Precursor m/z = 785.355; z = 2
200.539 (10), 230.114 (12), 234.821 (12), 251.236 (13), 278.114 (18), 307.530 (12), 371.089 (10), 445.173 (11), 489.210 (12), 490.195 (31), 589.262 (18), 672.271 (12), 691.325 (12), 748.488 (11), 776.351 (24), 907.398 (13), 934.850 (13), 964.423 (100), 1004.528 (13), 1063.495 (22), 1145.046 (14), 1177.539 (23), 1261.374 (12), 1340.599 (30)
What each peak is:
| m/z | ion |
|---|---|
| 230.114 | b2 |
| 278.114 | internal-YN |
| 489.210 | b4-H2O |
| 490.195 | b4-NH3 |
| 589.262 | y11(2+) |
| 691.325 | y6 |
| 776.351 | precursor-H2O(2+) |
| 907.398 | y8 |
| 964.423 | y9 |
| 1063.495 | y10 |
| 1177.539 | y11 |
| 1340.599 | y12 |
Proposed sequence: QTYNVGSEAETNEK
Match confidence: 0.90
Other contenders: none found
PTMs: none
Theoretical neutral mass: 1568.6954 Da
Share of listed intensity explained: 69%
Bonds covered: 6 of 13
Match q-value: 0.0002
Protein match: DNA polymerase alpha subunit B (POL12, P38121)
Protein positions: 130-143
Organism: Saccharomyces cerevisiae

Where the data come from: Sample source (organism): Saccharomyces cerevisiae. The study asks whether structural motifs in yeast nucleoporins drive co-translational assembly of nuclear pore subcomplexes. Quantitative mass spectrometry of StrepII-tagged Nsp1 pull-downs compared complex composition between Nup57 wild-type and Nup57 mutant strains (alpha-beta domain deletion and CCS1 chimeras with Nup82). Sample conditions: material: affinity pull-down eluate. The protease here was trypsin. Source instrument: Orbitrap Fusion Lumos. Fragment m/z values are singly charged equivalents where a charge could be assigned, and as recorded otherwise.